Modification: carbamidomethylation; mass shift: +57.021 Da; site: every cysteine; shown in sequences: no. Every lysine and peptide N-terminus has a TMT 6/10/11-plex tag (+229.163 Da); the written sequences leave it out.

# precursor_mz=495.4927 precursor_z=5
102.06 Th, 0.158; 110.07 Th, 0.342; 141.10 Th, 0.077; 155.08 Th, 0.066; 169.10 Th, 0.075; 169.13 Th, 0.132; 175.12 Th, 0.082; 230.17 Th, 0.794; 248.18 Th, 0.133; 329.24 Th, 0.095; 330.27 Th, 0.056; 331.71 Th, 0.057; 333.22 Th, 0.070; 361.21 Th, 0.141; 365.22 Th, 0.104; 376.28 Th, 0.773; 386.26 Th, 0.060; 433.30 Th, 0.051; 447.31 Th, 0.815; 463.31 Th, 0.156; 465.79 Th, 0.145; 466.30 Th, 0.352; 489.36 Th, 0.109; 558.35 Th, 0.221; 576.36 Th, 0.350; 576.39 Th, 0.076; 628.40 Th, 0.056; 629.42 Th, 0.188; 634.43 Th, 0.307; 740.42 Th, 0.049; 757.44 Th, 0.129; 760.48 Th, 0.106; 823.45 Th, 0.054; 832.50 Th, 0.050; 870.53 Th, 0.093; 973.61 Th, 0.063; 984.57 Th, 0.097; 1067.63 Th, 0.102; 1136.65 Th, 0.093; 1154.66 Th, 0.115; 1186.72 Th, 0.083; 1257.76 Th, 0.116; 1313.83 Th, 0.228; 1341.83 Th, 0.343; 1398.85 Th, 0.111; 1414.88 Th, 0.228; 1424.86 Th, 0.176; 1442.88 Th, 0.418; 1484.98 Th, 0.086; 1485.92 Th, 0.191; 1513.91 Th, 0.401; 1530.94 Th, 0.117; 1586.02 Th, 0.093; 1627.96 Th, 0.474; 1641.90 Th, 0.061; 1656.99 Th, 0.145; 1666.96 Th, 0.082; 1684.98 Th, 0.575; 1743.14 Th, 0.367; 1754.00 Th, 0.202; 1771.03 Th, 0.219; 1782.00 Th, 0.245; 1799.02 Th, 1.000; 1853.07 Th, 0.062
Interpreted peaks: y1 (376.28) | y2 (447.31) | y3 (576.36) | b3 (628.40) | b4 (757.44) | b5 (870.53) | b6 (984.57) | b7 (1341.83) | b8 (1442.88) | b9 (1513.91) | b10 (1627.96) | b11 (1684.98) | b12 (1799.02) | y3-H2O (558.35) | b4-NH3 (740.42) | b8-H2O (1424.86) | b11-H2O (1666.96) | b12-NH3 (1782.00) | a7 (1313.83) | a8 (1414.88) | a9 (1485.92) | a11 (1656.99) | a12 (1771.03) | imm. E (102.06) | intact tag (230.17)
Candidate: RIEELNKTANGNVEAK (99%)
PTMs: only the fixed ones | Molecular formula: C98[13C]12H188N27[15N]3O33 | Calculated monoisotopic mass: 2472.4269 Da | Precursor mass error: +0.1 ppm | Share of listed intensity explained: 63% | Bonds covered: 13 of 15 | Precursor neutral mass: 2472.427 Da

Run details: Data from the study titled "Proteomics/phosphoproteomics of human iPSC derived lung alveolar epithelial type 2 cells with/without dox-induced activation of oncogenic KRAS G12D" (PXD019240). Sample species: Homo sapiens. Experimental condition: strain: iPSC line with NKX2-1 GFP and SFTPC tdTomato reporters; material: iPSC-derived alveolar epithelial type 2 cells; genotype: doxycycline-inducible KRAS G12D in AAVS1; extract: whole proteome; tmt mix: doxycycline vs vehicle. The protease here was trypsin. Spectra from Q Exactive HF-X. Multiply charged fragments may be listed at their singly charged m/z, since the data were charge-deconvoluted.